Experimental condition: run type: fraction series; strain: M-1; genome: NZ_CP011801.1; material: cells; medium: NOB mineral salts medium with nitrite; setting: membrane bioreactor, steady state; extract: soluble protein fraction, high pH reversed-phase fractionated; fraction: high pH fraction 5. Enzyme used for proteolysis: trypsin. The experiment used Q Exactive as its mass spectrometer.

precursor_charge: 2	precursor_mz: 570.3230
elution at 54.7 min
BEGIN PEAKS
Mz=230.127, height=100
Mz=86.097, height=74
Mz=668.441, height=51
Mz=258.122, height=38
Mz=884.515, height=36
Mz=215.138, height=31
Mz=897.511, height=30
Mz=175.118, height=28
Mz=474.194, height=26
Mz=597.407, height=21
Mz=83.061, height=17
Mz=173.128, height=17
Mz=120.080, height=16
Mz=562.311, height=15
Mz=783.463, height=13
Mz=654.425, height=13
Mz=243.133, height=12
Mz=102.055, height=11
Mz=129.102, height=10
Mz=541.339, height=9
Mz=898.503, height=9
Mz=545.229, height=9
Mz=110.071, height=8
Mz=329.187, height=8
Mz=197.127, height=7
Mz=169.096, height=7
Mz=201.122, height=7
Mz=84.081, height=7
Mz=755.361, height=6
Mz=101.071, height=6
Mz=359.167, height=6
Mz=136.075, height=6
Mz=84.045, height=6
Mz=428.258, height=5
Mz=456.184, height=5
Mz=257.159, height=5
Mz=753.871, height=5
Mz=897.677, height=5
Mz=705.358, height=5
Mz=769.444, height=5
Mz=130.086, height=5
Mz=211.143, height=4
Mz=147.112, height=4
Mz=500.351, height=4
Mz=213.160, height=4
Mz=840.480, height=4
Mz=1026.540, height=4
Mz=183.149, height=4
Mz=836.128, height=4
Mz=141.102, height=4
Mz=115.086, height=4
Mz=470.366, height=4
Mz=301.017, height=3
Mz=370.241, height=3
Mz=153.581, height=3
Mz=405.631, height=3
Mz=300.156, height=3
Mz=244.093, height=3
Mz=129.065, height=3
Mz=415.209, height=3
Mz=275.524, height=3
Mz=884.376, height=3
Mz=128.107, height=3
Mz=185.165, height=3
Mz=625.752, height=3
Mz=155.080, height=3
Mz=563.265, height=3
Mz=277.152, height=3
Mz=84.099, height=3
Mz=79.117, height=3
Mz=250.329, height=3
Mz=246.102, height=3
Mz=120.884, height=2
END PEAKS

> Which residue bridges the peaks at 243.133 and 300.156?
The two peaks differ by 57.023; this matches glycine (G), residue mass 57.021.

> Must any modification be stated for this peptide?
Negative.

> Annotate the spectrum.
| m/z | ion |
|---|---|
| 86.097 | immonium L/I |
| 215.138 | a2 |
| 897.511 | y9 |
| 175.118 | y1 |
| 654.425 | y6 |
| 243.133 | b2 |
| 102.055 | immonium E |
| 541.339 | y5 |
| 329.187 | y3 |
| 84.045 | immonium E-H2O |
| 428.258 | y4 |
| 769.444 | y7 |
| 840.480 | y8 |
| 1026.540 | y10 |
| 300.156 | b3 |
| 244.093 | GAD internal |

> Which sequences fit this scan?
{"LEGADILVGPR": "99%"}

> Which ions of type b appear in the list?
b2 and b3.

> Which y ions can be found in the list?
y1, y3, y4, y5, y6, y7, y8, y9 and y10.

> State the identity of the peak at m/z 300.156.
m/z 300.156 is assigned as b3, that is, the first 3 residues (LEG), charge 1+.

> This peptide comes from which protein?
Putative 2Fe-2S ferredoxin (NITMOv2_4488, A0A0K2GJR2), residues 92 to 102.